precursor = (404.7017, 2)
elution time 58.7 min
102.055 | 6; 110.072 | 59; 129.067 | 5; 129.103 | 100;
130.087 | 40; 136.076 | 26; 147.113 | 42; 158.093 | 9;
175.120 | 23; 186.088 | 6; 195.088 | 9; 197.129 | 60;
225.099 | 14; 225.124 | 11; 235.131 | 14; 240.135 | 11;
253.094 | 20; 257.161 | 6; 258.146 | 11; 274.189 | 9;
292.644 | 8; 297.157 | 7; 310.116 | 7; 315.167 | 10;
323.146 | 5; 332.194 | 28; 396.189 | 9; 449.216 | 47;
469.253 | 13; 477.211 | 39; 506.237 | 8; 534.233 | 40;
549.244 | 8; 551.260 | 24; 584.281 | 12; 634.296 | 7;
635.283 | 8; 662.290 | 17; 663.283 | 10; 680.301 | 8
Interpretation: (pyro)-QLDHGQK
Estimated confidence: confident
Close rivals: none
Modifications: cyclisation to pyroglutamate on the N-terminus
Formula: C34H53N11O12
Monoisotopic mass: 807.3875 Da
Precursor error: +1.6 ppm
Backbone bonds with an ion: 5 of 6
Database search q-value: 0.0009
Residues whose order the peaks leave open: Q1-L2
Marked peaks: 110.072 is Imm-H; 129.103 is y1-H2O; 130.087 is y1-NH3; 147.113 is y1; 158.093 is internal-GQ-CO; 186.088 is internal-GQ; 195.088 is internal-HG; 197.129 is a2; 225.099 is internal-DH-CO; 225.124 is b2; 235.131 is y4++; 253.094 is internal-DH; 257.161 is y2-H2O; 258.146 is y2-NH3; 292.644 is y5++; 310.116 is internal-DHG; 315.167 is y3-NH3; 323.146 is internal-HGQ; 332.194 is y3; 396.189 is precursor-NH3++; 449.216 is a4; 469.253 is y4; 477.211 is b4; 506.237 is a5; 534.233 is b5; 584.281 is y5; 634.296 is a6; 662.290 is b6

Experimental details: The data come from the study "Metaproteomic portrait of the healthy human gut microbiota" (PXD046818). The sample: organism: human gut metagenome; material: feces; clinical group: healthy. Protease used: trypsin. Spectra were acquired by HCD fragmentation; the instrument was orbitrap.